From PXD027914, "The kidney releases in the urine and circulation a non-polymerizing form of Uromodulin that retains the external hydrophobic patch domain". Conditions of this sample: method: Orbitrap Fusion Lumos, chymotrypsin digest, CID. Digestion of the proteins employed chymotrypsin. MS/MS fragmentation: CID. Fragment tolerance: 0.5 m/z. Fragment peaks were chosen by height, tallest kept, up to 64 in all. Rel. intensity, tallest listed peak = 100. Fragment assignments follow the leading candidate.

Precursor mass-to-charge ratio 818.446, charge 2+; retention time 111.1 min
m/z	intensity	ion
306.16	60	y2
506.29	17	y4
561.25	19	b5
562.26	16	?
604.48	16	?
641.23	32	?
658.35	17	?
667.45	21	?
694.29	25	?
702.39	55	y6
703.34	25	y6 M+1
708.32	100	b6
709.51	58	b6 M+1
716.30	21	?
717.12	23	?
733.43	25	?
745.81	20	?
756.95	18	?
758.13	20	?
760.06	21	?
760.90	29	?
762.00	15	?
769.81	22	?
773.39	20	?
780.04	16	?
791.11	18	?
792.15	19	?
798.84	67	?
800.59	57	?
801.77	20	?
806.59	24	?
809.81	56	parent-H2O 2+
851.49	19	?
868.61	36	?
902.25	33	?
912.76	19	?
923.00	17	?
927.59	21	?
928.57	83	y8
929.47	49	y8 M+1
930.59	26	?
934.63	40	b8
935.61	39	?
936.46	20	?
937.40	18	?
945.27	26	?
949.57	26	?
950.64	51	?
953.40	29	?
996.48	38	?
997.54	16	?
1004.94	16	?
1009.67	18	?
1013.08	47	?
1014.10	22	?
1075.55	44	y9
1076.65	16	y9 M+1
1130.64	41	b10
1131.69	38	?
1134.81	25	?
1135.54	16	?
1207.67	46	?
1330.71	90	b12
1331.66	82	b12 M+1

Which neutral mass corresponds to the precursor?
Result 1634.877 Da; calc: (m/z − 1.00728) × 2.

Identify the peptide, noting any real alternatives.
1. LVKGYFPEPVTVTW [99%]

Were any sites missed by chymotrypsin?
Cleavage was missed after L1 and Y5, for a total of 2.

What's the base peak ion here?
The m/z 708.32 peak is b6, meaning the first 6 residues (LVKGYF), charge 1+.

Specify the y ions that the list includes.
y2, y4, y6, y8 and y9.

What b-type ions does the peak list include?
b5, b6, b8, b10 and b12.